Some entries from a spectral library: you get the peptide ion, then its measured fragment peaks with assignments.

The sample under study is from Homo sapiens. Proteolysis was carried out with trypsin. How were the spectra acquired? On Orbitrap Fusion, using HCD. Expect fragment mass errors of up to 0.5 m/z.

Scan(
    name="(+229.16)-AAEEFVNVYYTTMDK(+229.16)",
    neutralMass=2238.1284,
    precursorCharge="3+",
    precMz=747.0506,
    peak_list={
    183.21: 55,
    186.14: 97,
    214.20: 164,
    230.20: 317,
    247.13: 55,
    294.21: 100,
    299.19: 89,
    365.53: 84,
    376.31: (681, "y(1)"),
    377.29: (186, "y(1) 13C"),
    389.44: (138, "b(5)++"),
    438.97: (232, "b(6)++"),
    450.54: 122,
    451.41: 73,
    491.43: (517, "y(2)"),
    492.36: (138, "y(2) 13C"),
    496.34: 60,
    501.34: (98, "b(3)"),
    505.37: 125,
    506.36: 69,
    545.56: (260, "b(8)++"),
    602.41: (55, "a(4)"),
    604.51: 151,
    605.41: 89,
    622.41: (412, "y(3)"),
    623.38: (151, "y(3) 13C"),
    624.34: 55,
    630.41: (558, "b(4)"),
    631.39: (198, "b(4) 13C"),
    723.46: (340, "y(4)"),
    724.49: (150, "y(4) 13C"),
    729.45: 56,
    730.51: 61,
    749.59: 95,
    751.51: 117,
    752.52: 98,
    759.49: 61,
    777.47: (999, "b(5)"),
    778.48: (537, "b(5) 13C"),
    779.46: 97,
    824.52: (433, "y(5)"),
    825.50: (255, "y(5) 13C"),
    876.56: (417, "b(6)"),
    877.54: (279, "b(6) 13C"),
    899.60: 67,
    900.57: 107,
    901.58: 62,
    962.57: (59, "a(7)"),
    987.63: (292, "y(6)"),
    988.61: (215, "y(6) 13C"),
    989.58: 70,
    990.58: (758, "b(7)"),
    991.57: (579, "b(7) 13C"),
    992.59: 106,
    1062.65: 115,
    1063.68: 144,
    1064.68: 125,
    1089.68: (291, "b(8)"),
    1090.65: (226, "b(8) 13C"),
    1091.61: 71,
    1150.66: (150, "y(7)"),
    1151.63: 150,
    1252.71: (68, "b(9)"),
    1253.69: 87
}
)
How sure: 0.99